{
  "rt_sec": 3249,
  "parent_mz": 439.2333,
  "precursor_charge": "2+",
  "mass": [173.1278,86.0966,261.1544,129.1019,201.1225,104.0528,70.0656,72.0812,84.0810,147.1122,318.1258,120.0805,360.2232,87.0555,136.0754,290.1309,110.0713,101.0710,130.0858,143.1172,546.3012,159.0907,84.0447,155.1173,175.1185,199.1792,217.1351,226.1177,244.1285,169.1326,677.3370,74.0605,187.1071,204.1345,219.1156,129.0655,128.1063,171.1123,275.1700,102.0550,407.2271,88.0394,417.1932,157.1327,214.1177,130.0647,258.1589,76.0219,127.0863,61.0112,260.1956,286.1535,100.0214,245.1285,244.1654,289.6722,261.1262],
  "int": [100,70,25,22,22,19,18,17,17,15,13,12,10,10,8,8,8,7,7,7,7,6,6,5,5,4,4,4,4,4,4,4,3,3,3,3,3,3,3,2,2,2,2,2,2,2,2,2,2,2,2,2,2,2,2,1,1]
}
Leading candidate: SLMWVNK [near certain]
PTMs: none | Precursor mass error: -0.8 ppm | Explained intensity: 74% | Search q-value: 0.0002 | Taxon: Homo sapiens | Neutral mass: 876.452 Da | Residues whose order the peaks leave open: S1-L2
Peak identities: 147.1122 (y1), 261.1544 (y2), 360.2232 (y3), 546.3012 (y4), 677.3370 (y5), 201.1225 (b2), 129.1019 (y1-H2O), 130.0858 (y1-NH3), 244.1285 (y2-NH3), 173.1278 (a2), 214.1177 (internal-VN), 217.1351 (internal-LM-CO), 245.1285 (internal-LM), 258.1589 (internal-WV-CO), 286.1535 (internal-WV), 290.1309 (internal-MW-CO), 318.1258 (internal-MW), 417.1932 (internal-MWV), 72.0812 (immonium V), 84.0810 (immonium K-NH3), 86.0966 (immonium L/I), 87.0555 (immonium N), 104.0528 (immonium M), 159.0907 (immonium W)

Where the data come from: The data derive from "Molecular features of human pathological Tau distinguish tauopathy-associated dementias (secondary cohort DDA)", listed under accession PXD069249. The sample material stems from Homo sapiens. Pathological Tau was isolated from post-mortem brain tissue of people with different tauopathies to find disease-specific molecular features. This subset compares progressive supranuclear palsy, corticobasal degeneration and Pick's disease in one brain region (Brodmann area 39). Experimental condition: material: brain tissue, Brodmann area 39; extract: sarkosyl-insoluble fraction; clinical group: progressive supranuclear palsy. Proteins were subjected to digestion with trypsin. Fragmentation: HCD; instrument: Q Exactive HF.